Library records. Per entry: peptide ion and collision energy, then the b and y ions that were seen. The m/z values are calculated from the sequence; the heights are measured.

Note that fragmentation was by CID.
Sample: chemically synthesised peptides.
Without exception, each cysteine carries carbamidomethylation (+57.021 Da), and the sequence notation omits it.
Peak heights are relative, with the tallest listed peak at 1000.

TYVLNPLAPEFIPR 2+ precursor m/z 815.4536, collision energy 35
265.1183  60 (b2)
272.1717  70 (y2)
364.1867  110 (b3)
385.2558  40 (y3)
477.2708  50 (b4)
520.3004  40 (y9^2+)
532.3242  20 (y4)
577.3218  30 (y10^2+)
591.3137  140 (b5)
633.8639  10 (y11^2+)
683.3981  40 (y12^2+)
688.3665  20 (b6)
758.4196  810 (y6)
801.4505  30 (b7)
829.4567  170 (y7)
872.4876  250 (b8)
942.5407  40 (y8)
1039.5935  1000 (y9)
1153.6365  240 (y10)
1245.6514  30 (b11)
1266.7205  70 (y11)
1358.7355  80 (b12)
1365.7889  10 (y12)

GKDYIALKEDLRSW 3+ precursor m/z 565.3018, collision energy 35
186.1237  30 (b2)
205.0972  20 (y1)
292.1292  30 (y2)
301.1506  20 (b3)
445.2607  30 (b8^2+)
448.2303  30 (y3)
464.2140  40 (b4)
467.2431  70 (y7^2+)
509.7820  40 (b9^2+)
523.7851  70 (y8^2+)
559.3036  30 (y9^2+)
561.3143  20 (y4)
577.2980  10 (b5)
615.8457  70 (y10^2+)
648.3351  50 (b6)
676.3413  90 (y5)
697.3774  240 (y11^2+)
701.8881  30 (b12^2+)
745.4041  60 (b13^2+)
754.8908  1000 (y12^2+)
761.4192  100 (b7)
805.3839  190 (y6)
889.5142  20 (b8)
933.4789  50 (y7)
1046.5629  10 (y8)

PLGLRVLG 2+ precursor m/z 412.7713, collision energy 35
189.1234  10 (y2)
211.1441  230 (b2)
268.1656  30 (b3)
269.1790  20 (b5^2+)
318.7132  90 (b6^2+)
364.2449  20 (y7^2+)
375.2552  310 (b7^2+)
381.2496  20 (b4)
444.2929  50 (y4)
537.3508  20 (b5)
557.3770  40 (y5)
614.3984  1000 (y6)
636.4191  40 (b6)
727.4825  180 (y7)

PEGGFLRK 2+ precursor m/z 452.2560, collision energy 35
147.1128  20 (y1)
227.1026  330 (b2)
284.1241  60 (b3)
303.2139  30 (y2)
339.2083  140 (y6^2+)
341.1456  20 (b4)
379.2032  80 (b7^2+)
403.7296  150 (y7^2+)
416.2980  70 (y3)
488.2140  10 (b5)
563.3664  40 (y4)
601.2980  10 (b6)
620.3879  90 (y5)
677.4093  1000 (y6)
757.3992  50 (b7)
806.4519  190 (y7)

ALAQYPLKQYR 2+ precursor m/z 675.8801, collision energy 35
256.1656  30 (b3)
338.1823  30 (y2)
384.2242  50 (b4)
402.7400  20 (y6^2+)
466.2408  80 (y3)
484.2716  60 (y7^2+)
547.2875  110 (b5)
548.3009  110 (y8^2+)
583.8195  440 (y9^2+)
594.3358  70 (y4)
640.3615  70 (y10^2+)
644.3402  20 (b6)
707.4199  40 (y5)
757.4243  20 (b7)
804.4727  1000 (y6)
967.5359  370 (y7)
1013.5778  30 (b9)
1095.5946  70 (y8)
1166.6317  50 (y9)
1176.6411  20 (b10)

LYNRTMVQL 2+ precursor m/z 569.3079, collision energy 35
260.1605  130 (y2)
277.1547  40 (b2)
359.2289  70 (y3)
391.1976  10 (b3)
431.2342  30 (y7^2+)
439.7313  110 (b7^2+)
490.2694  170 (y4)
503.7606  1000 (b8^2+)
512.7659  60 (y8^2+)
547.2987  80 (b4)
591.3171  20 (y5)
648.3464  40 (b5)
747.4182  20 (y6)
779.3868  200 (b6)
861.4611  130 (y7)
878.4553  500 (b7)
1006.5139  60 (b8)

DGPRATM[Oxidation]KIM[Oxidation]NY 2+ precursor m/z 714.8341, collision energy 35
426.2096  20 (b4)
443.1595  40 (y3)
493.7580  20 (b9^2+)
556.2436  10 (y4)
567.2758  50 (b10^2+)
598.2944  20 (b6)
624.2972  60 (b11^2+)
657.3207  1000 (y11^2+)
684.3385  30 (y5)
745.3298  30 (b7)
873.4247  40 (b8)
986.5088  70 (b9)

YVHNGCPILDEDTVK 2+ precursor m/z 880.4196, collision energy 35
347.2289  40 (y3)
400.1979  90 (b3)
462.2558  60 (y4)
514.2408  60 (b4)
571.2623  70 (b5)
591.2985  150 (y5)
706.3254  110 (y6)
707.3088  30 (b12^2+)
731.2930  220 (b6)
749.3538  1000 (y13^2+)
757.8326  270 (b13^2+)
798.8879  50 (y14^2+)
807.3669  30 (b14^2+)
819.4094  110 (y7)
941.4298  70 (b8)
1029.5463  390 (y9)
1054.5139  70 (b9)
1169.5408  130 (b10)
1189.5769  80 (y10)
1246.5984  230 (y11)
1298.5834  40 (b11)
1360.6414  220 (y12)
1413.6104  60 (b12)
1497.7002  20 (y13)
1514.6581  10 (b13)
1613.7264  30 (b14)

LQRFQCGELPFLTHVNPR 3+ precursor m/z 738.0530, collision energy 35
242.1499  20 (b2)
243.1452  20 (y4^2+)
272.1717  70 (y2)
273.1634  20 (b4^2+)
311.6746  150 (y5^2+)
362.1985  50 (y6^2+)
386.2146  180 (y3)
398.2510  70 (b3)
417.2080  20 (b6^2+)
418.7405  60 (y7^2+)
445.7187  30 (b7^2+)
485.2831  300 (y4)
492.2747  100 (y8^2+)
510.2400  170 (b8^2+)
540.8011  1000 (y9^2+)
545.3195  70 (b4)
566.7820  130 (b9^2+)
597.3431  290 (y10^2+)
615.3084  100 (b10^2+)
622.3420  410 (y5)
661.8644  30 (y11^2+)
673.3780  170 (b5)
688.8427  200 (b11^2+)
690.3751  60 (y12^2+)
723.3896  650 (y6)
745.3846  30 (b12^2+)
770.3904  50 (y13^2+)
795.9085  60 (b13^2+)
833.4087  60 (b6)
834.4197  50 (y14^2+)
836.4737  260 (y7)
864.4379  150 (b14^2+)
890.4301  50 (b7)
907.9540  60 (y15^2+)
913.9722  210 (b15^2+)
970.9936  240 (b16^2+)
983.5421  130 (y8)
986.0045  150 (y16^2+)
1019.4727  420 (b8)
1050.0338  20 (y17^2+)
1080.5948  710 (y9)
1132.5568  630 (b9)
1193.6790  40 (y10)
1229.6095  10 (b10)
1376.6780  50 (b11)
1489.7621  20 (b12)
1590.8097  40 (b13)

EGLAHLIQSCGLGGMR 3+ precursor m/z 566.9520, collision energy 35
175.1190  10 (y1)
267.1469  20 (y5^2+)
295.6576  20 (y6^2+)
306.1594  20 (y2)
363.1809  170 (y3)
367.7134  20 (b7^2+)
375.6729  100 (y7^2+)
419.1889  180 (y8^2+)
420.2024  790 (y4)
431.7427  80 (b8^2+)
475.2587  100 (b9^2+)
483.2182  360 (y9^2+)
508.2514  20 (b5)
533.2864  140 (y5)
539.7603  60 (y10^2+)
555.2740  1000 (b10^2+)
583.7848  90 (b11^2+)
590.3079  630 (y6)
596.3022  20 (y11^2+)
621.3355  40 (b6)
640.3268  230 (b12^2+)
664.8317  30 (y12^2+)
668.8375  70 (b13^2+)
697.3483  20 (b14^2+)
700.3503  50 (y13^2+)
734.4196  110 (b7)
750.3386  150 (y7)
756.8923  20 (y14^2+)
762.8685  20 (b15^2+)
837.3705  290 (y8)
862.4781  50 (b8)
949.5101  20 (b9)
965.4291  50 (y9)

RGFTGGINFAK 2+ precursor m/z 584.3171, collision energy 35
218.1499  200 (y2)
345.1901  50 (b7^2+)
361.1983  40 (b3)
365.2183  180 (y3)
402.2116  100 (b8^2+)
462.2459  190 (b4)
475.7458  590 (b9^2+)
479.2613  150 (y4)
511.2643  50 (b10^2+)
519.2674  90 (b5)
576.2889  960 (b6)
649.3668  30 (y6)
689.3729  380 (b7)
706.3882  90 (y7)
803.4158  1000 (b8)
807.4359  20 (y8)
950.4843  570 (b9)
954.5043  30 (y9)
1011.5258  50 (y10)
1021.5214  880 (b10)

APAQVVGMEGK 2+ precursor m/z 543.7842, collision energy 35
169.0972  133 (b2)
204.1343  200 (y2)
240.1343  100 (b3)
310.6573  33 (y6^2+)
333.1768  67 (y3)
360.1915  67 (y7^2+)
368.1928  233 (b4)
459.7393  100 (y9^2+)
464.2173  100 (y4)
467.2613  200 (b5)
508.2657  1000 (y10^2+)
521.2388  567 (y5)
566.3297  167 (b6)
620.3073  600 (y6)
623.3511  33 (b7)
719.3756  400 (y7)
754.3916  200 (b8)
847.4342  233 (y8)
883.4342  300 (b9)
918.4713  400 (y9)
940.4557  167 (b10)